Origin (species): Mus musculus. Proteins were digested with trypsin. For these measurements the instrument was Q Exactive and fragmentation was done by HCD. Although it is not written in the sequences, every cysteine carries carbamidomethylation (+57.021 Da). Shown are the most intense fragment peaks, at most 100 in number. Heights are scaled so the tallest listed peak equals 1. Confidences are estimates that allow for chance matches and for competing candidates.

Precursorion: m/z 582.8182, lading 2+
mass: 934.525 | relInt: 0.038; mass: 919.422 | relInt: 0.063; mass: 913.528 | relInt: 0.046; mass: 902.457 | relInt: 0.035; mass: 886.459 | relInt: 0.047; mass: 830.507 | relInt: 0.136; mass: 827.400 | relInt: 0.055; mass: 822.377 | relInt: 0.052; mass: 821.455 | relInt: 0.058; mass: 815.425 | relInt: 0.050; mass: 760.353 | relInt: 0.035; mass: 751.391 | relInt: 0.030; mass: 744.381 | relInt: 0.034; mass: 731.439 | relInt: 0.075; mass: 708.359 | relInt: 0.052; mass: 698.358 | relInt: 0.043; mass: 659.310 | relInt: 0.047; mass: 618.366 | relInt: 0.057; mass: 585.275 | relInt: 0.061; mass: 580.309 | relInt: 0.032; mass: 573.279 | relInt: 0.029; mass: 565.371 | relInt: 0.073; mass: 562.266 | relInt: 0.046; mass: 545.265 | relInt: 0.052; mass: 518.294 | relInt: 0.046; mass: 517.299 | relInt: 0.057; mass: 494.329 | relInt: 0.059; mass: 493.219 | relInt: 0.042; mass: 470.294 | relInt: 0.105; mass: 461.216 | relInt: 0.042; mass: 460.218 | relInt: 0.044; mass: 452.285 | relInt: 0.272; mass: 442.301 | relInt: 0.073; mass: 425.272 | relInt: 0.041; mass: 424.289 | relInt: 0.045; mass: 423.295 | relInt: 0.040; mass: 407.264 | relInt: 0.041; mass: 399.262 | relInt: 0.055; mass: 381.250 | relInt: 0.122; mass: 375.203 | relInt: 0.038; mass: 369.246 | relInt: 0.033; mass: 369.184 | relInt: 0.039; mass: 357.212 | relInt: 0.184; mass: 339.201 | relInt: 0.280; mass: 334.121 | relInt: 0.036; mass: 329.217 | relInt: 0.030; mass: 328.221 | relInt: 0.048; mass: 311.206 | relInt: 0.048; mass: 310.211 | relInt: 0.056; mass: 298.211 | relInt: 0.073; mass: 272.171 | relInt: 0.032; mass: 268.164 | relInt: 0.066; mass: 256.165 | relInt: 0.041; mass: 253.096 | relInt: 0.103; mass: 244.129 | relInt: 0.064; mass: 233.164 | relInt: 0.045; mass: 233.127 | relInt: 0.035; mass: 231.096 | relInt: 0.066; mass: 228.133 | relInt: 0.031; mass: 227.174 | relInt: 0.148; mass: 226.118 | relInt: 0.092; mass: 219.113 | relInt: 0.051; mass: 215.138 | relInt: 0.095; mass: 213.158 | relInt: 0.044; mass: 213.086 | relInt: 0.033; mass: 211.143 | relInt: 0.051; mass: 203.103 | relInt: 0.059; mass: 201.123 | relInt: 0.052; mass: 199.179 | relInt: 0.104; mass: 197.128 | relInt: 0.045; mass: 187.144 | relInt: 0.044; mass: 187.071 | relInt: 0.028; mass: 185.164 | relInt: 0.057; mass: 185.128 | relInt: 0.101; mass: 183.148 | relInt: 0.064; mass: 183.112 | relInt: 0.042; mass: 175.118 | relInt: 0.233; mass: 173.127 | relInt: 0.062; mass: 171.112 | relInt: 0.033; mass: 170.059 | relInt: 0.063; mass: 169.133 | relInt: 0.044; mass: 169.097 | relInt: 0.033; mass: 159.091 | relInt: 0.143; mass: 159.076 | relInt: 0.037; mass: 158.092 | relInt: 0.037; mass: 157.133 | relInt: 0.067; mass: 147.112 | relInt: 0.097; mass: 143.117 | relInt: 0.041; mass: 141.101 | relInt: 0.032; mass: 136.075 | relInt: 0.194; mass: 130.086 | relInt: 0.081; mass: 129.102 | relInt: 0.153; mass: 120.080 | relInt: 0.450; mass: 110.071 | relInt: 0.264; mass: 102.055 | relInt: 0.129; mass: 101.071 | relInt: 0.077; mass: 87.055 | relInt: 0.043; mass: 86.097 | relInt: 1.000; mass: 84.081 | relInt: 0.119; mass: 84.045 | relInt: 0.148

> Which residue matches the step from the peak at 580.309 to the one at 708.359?
Measured gap 128.050 versus residue mass 128.059: a match to glutamine (Q).

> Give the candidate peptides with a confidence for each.
TELLQLYER
ID confidence: 0.99

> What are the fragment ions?
175.118: y1
580.309: y4
708.359: y5
821.455: y6
934.525: y7
231.096: b2
158.092: y1-NH3
213.086: b2-H2O
203.103: a2
518.294: internal LQLY
84.045: imm E-H2O
86.097: imm L/I
101.071: imm Q
102.055: imm E
136.075: imm Y